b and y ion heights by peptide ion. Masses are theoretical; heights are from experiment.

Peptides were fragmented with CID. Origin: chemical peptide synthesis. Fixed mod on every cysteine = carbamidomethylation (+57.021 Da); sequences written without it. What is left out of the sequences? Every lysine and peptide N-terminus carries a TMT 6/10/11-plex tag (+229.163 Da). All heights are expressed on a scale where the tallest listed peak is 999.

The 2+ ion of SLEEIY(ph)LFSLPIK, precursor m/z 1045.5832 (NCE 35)
317.20 40 b_1
376.28 440 y_1
430.29 30 b_2
467.30 30 y_6++
489.36 150 y_2
523.84 70 y_7++
559.33 220 b_3
586.41 999 y_3
645.36 110 y_8++
688.37 430 b_4
699.50 310 y_4
701.90 90 y_9++
766.42 40 y_10++
786.53 440 y_5
801.46 290 b_5
830.94 120 y_11++
887.49 220 y_12++
933.60 460 y_6
1046.68 20 y_7
1157.57 260 b_7
1289.71 230 y_8
1304.64 310 b_8
1391.67 140 b_9
1402.79 70 y_9
1504.75 150 b_10
1531.84 60 y_10
1660.88 30 y_11
1714.89 120 b_12

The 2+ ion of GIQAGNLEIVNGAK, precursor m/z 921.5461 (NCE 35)
287.19 140 b_1
376.28 360 y_1
400.28 340 b_2
447.31 100 y_2
504.33 400 y_3
528.33 659 b_3
599.37 320 b_4
618.38 799 y_4
656.39 150 b_5
717.45 789 y_5
770.44 500 b_6
830.53 609 y_6
883.52 450 b_7
959.57 440 y_7
1012.56 999 b_8
1072.66 290 y_8
1125.65 699 b_9
1186.70 140 y_9
1224.71 609 b_10
1243.72 579 y_10
1314.76 420 y_11
1338.76 270 b_11
1395.78 110 b_12
1442.82 240 y_12
1466.82 270 b_13
1555.90 20 y_13

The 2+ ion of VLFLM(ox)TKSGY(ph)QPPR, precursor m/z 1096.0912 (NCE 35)
329.24 280 b_1
369.22 689 y_3
442.32 529 b_2
497.28 310 y_4
589.39 789 b_3
621.32 10 y_8++
654.41 10 b_7++
671.84 40 y_9++
697.93 30 b_8++
702.48 849 b_4
726.44 20 b_9++
740.31 130 y_5
745.36 50 y_10++
797.33 589 y_6
801.90 70 y_11++
847.95 190 b_10++
849.51 260 b_5
875.43 190 y_12++
884.37 999 y_7
911.98 120 b_11++
931.98 300 y_13++
950.56 250 b_6
960.51 150 b_12++
1009.04 290 b_13++
1241.62 320 y_8
1307.82 500 b_7
1342.67 509 y_9
1394.85 310 b_8
1451.87 70 b_9
1489.71 200 y_10
1602.79 260 y_11
1694.90 210 b_10
1749.86 190 y_12
1822.96 679 b_11
1862.94 180 y_13
1920.01 20 b_12

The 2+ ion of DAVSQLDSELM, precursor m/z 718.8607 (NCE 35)
263.14 300 y_2
345.20 50 b_1
392.18 100 y_3
416.23 50 b_2
479.22 50 y_4
515.30 750 b_3
594.24 200 y_5
602.33 100 b_4
707.33 150 y_6
730.39 250 b_5
835.39 100 y_7
843.48 450 b_6
922.42 400 y_8
958.50 450 b_7
1045.54 50 b_8
1174.58 999 b_9

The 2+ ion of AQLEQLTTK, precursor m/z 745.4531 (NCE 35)
301.21 370 b_1
376.28 500 y_1
429.27 779 b_2
477.32 589 y_2
542.35 509 b_3
578.37 949 y_3
671.39 999 b_4
691.46 599 y_4
799.45 619 b_5
819.51 789 y_5
912.54 649 b_6
948.56 689 y_6
1013.58 300 b_7
1061.64 549 y_7
1114.63 160 b_8
1189.70 350 y_8

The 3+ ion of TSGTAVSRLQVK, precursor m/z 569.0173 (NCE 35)
331.22 148 b_1
358.75 37 y_4++
376.28 962 y_1
418.25 111 b_2
436.80 74 y_5++
475.34 703 y_2
480.31 148 y_6++
495.28 592 b_8++
529.85 148 y_7++
551.82 333 b_9++
576.32 111 b_4
603.40 481 y_3
615.89 518 y_9++
644.40 259 y_10++
647.36 481 b_5
665.39 370 b_11++
687.92 999 y_11++
716.49 629 y_4
746.42 444 b_6
833.46 111 b_7

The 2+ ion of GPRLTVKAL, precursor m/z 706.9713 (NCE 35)
287.19 30 b_1
540.35 90 b_3
560.40 150 y_3
563.88 80 y_8++
605.91 629 b_7++
641.42 999 b_8++
653.43 20 b_4
659.47 80 y_4
754.48 30 b_5
760.51 90 y_5
853.55 90 b_6
873.60 160 y_6
1126.75 30 y_8
1210.80 10 b_7